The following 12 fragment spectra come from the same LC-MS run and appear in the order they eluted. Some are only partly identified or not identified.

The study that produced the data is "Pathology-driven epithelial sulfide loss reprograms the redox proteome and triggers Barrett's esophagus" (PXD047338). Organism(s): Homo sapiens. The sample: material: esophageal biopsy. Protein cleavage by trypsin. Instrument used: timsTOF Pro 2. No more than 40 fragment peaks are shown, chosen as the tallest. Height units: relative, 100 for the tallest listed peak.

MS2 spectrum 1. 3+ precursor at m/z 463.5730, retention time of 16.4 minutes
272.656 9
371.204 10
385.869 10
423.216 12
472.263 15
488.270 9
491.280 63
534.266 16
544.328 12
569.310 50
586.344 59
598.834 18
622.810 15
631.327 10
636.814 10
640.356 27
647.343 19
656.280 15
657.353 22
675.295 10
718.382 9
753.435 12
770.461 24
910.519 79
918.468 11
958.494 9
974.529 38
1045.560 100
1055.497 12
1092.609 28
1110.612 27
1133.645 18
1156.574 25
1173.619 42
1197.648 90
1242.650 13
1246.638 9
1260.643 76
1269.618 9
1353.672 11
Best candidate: GASQAGM[Oxidation]LAPGTRR
Confidence in the match: highly likely
Calculated mass: 1387.6990 Da; Error: -1.3 ppm; Organism: Homo sapiens
Peak annotations: y5 = 586.344 | y7 = 770.461 | y9 = 974.529 | y10 = 1045.560 | y11 = 1173.619 | y12 = 1260.643 | y4-NH3 = 472.263 | y5-NH3 = 569.310 | y6-NH3 = 640.356 | y7-NH3 = 753.435 | y9-CH4SO = 910.519 | y11-NH3 = 1156.574 | y12-H2O = 1242.650 | y13-H2O²⁺ = 657.353

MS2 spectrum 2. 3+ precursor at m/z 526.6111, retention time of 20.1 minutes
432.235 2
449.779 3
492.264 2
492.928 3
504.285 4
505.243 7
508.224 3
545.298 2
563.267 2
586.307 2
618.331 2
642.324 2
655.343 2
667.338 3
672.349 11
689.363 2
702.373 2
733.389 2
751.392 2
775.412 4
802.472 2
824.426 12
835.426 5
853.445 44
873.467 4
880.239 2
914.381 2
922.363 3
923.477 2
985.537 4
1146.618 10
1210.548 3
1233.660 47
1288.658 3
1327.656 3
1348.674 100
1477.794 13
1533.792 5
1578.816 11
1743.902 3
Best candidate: TKDSGSISLQETRR
Confidence in the match: highly likely
Calculated mass: 1576.8169 Da; Error: -3.4 ppm; Organism: Homo sapiens
Peak annotations: y5 = 689.363 | y9²⁺ = 545.298 | y10 = 1146.618 | y11 = 1233.660 | y12 = 1348.674 | y13³⁺ = 492.928 | b13²⁺ = 702.373 | y5-NH3 = 672.349 | y8-NH3 = 985.537

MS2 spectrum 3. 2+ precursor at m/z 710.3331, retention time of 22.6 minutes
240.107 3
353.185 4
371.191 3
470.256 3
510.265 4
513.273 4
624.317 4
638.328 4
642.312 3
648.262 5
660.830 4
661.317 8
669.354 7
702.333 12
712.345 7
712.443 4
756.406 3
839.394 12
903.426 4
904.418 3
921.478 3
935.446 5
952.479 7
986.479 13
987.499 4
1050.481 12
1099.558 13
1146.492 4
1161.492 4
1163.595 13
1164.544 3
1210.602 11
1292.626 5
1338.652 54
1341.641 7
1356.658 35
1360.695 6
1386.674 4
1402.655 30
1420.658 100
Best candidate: EQIM[Oxidation]M[Oxidation]LEHTQK
Confidence in the match: highly likely
Calculated mass: 1418.6534 Da; Error: -1.2 ppm; Organism: Homo sapiens
Peak annotations: y4 = 513.273 | y5 = 642.312 | b3 = 371.191 | y5-H2O = 624.317 | b3-H2O = 353.185

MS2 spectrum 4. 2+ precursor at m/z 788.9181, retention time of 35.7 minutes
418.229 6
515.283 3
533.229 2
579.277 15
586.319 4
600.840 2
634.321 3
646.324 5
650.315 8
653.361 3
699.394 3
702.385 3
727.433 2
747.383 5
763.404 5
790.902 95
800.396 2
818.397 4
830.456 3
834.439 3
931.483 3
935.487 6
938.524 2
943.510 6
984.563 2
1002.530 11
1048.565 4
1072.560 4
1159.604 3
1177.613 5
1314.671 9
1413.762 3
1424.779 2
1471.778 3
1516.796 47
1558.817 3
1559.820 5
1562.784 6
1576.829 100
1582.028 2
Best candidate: M[Oxidation]QKEITALAPSIMK
Confidence in the match: highly likely
Calculated mass: 1575.8364 Da; Error: -9.4 ppm; Organism: Homo sapiens
Peak annotations: b4 = 533.229 | b5 = 646.324 | b6 = 747.383 | b7 = 818.397 | b8 = 931.483 | b9 = 1002.530 | b7-H2O = 800.396 | b9-CH4SO = 938.524 | p = 1576.829

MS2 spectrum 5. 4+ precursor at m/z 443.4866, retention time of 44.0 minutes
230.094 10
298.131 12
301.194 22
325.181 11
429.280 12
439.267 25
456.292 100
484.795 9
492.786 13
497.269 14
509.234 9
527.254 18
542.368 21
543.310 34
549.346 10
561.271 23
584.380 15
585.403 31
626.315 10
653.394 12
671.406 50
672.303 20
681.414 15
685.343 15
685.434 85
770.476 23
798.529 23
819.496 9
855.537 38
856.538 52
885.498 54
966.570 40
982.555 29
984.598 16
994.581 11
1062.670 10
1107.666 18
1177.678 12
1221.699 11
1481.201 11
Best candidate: VEGEM[Oxidation]KVPDVEIKGPK
Confidence in the match: highly likely
Calculated mass: 1769.9233 Da; Error: -3.4 ppm; Organism: Homo sapiens
Peak annotations: y4 = 429.280 | y5 = 542.368 | y6 = 671.406 | y7 = 770.476 | y8 = 885.498 | y9 = 982.555 | y6-H2O = 653.394 | b6-CH4SO = 626.315 | b6-H2O = 672.303

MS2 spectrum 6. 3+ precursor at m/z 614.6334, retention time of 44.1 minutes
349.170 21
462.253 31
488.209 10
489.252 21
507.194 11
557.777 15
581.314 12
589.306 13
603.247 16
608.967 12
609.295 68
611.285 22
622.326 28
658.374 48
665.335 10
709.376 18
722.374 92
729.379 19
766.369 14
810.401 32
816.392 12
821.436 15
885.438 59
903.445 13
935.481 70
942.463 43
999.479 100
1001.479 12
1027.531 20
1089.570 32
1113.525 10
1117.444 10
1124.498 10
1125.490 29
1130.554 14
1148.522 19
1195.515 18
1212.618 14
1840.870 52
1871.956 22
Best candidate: KSLGDDISSETSGDFRK
Confidence in the match: highly likely
Calculated mass: 1840.8803 Da; Error: -1.0 ppm; Organism: Homo sapiens
Peak annotations: y5 = 622.326 | y6 = 709.376 | y7 = 810.401 | y10 = 1113.525 | b7 = 729.379 | b9 = 903.445 | b9-H2O = 885.438 | p-NH3³⁺ = 608.967
Likely also present: NDGGYLM[Oxidation]IDSK, 2+, precursor 614.78. Ions: y3 = 349.170 | y5 = 609.295 | y6 = 722.374 | y8 = 942.463 | y9 = 999.479

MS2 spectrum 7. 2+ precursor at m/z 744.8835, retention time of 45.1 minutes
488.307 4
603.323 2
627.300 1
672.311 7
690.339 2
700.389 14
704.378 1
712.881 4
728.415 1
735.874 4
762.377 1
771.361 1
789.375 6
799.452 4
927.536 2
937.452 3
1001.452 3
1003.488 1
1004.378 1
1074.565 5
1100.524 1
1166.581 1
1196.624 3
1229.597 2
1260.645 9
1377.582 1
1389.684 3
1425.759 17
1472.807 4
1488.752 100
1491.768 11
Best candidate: VEGEM[Oxidation]KVPDVEIK
Confidence in the match: almost certain
Calculated mass: 1487.7541 Da; Error: -1.1 ppm; Organism: Homo sapiens
Peak annotations: y4 = 488.307 | y5 = 603.323 | y6 = 700.389 | y7 = 799.452 | y8 = 927.536 | y9 = 1074.565 | y11 = 1260.645 | y12 = 1389.684 | b7 = 789.375 | b9 = 1001.452 | b10 = 1100.524 | b7-H2O = 771.361 | b9-CH4SO = 937.452 | p-CH4SO²⁺ = 712.881 | p-H2O²⁺ = 735.874 | p = 1488.752

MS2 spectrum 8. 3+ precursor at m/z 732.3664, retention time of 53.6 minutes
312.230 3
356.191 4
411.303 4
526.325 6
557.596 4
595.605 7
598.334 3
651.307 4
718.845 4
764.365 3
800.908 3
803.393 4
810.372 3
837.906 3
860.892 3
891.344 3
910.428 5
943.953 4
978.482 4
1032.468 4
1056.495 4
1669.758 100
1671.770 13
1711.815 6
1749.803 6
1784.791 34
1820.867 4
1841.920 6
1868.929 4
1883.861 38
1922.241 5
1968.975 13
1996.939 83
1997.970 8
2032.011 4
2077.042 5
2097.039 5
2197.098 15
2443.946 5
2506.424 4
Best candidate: VVIVDPETNKEM[Oxidation]SVQEAYK
Confidence in the match: about even
Peak annotations: y14 = 1669.758 | y15 = 1784.791 | y16 = 1883.861 | y17 = 1996.939 | b3 = 312.230 | b4 = 411.303 | b5 = 526.325 | y18-CH4SO = 2032.011 | b17-NH3 = 1868.929

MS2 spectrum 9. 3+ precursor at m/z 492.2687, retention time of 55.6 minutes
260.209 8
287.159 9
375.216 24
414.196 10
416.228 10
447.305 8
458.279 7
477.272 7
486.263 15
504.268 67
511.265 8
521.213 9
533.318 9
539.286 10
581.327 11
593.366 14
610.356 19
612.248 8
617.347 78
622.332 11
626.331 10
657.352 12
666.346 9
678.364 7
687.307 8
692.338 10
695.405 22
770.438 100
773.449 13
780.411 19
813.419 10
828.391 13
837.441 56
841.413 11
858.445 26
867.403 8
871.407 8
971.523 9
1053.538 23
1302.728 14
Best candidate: KKFAYGYIEDLK
Confidence in the match: highly likely
Calculated mass: 1473.7868 Da; Error: -1.7 ppm; Organism: Homo sapiens
Peak annotations: y3 = 375.216 | y4 = 504.268 | y5 = 617.347 | y6 = 780.411 | y7 = 837.441 | b7 = 858.445 | b8 = 971.523 | b8²⁺ = 486.263 | y9-H2O = 1053.538 | b4-NH3 = 458.279 | b6-NH3 = 678.364 | b7-NH3 = 841.413 | b8-H2O²⁺ = 477.272

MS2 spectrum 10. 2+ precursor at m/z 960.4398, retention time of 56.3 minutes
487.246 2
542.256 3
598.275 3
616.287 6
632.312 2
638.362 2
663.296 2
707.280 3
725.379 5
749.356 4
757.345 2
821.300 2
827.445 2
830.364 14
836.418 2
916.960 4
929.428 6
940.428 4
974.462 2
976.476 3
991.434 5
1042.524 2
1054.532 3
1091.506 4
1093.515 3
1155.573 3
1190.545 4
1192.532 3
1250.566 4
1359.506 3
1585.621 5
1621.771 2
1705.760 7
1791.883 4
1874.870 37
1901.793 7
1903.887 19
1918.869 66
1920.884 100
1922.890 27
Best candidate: ALDSDM[Oxidation]QTLVYENYNK
Confidence in the match: about even
Peak annotations: y6 = 830.364 | y7 = 929.428 | y8 = 1042.524 | b9 = 991.434

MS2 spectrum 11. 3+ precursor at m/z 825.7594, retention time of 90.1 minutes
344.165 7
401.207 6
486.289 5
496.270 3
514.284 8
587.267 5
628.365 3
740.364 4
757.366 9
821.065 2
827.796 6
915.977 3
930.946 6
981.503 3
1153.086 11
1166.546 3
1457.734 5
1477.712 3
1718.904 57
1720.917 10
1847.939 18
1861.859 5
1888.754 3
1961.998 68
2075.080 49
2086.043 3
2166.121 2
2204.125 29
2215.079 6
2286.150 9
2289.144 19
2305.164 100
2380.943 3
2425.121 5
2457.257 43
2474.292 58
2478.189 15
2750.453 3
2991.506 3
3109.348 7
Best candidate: AVTELNEPLSNEDRNLLSVAYK
Confidence in the match: highly likely
Calculated mass: 2474.2653 Da; Error: -3.6 ppm; Organism: Homo sapiens
Peak annotations: y15 = 1718.904 | y16 = 1847.939 | y17 = 1961.998 | y17²⁺ = 981.503 | y18 = 2075.080 | y19 = 2204.125 | y20 = 2305.164 | y20²⁺ = 1153.086 | b4 = 401.207 | b5 = 514.284 | b7 = 757.366 | b20 = 2166.121 | y16-NH3²⁺ = 915.977 | b5-H2O = 496.270 | a5 = 486.289

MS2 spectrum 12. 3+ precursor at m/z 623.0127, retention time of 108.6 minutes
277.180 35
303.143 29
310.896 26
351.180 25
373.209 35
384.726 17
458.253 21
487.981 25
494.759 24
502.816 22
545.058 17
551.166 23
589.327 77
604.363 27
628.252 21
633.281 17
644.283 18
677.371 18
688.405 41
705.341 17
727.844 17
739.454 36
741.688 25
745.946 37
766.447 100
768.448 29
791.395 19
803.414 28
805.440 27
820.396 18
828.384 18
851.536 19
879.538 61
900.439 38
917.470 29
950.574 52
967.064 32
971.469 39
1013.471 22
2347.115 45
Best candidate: KLTFLYLANDVIQNSK
Confidence in the match: highly likely
Calculated mass: 1866.0251 Da; Error: -4.7 ppm
Peak annotations: y5 = 589.327 | y6 = 688.405 | y7 = 803.414 | y8 = 917.470 | y9²⁺ = 494.759 | b6 = 766.447 | b7 = 879.538 | b8 = 950.574 | y8-NH3 = 900.439 | y9-NH3 = 971.469 | a7 = 851.536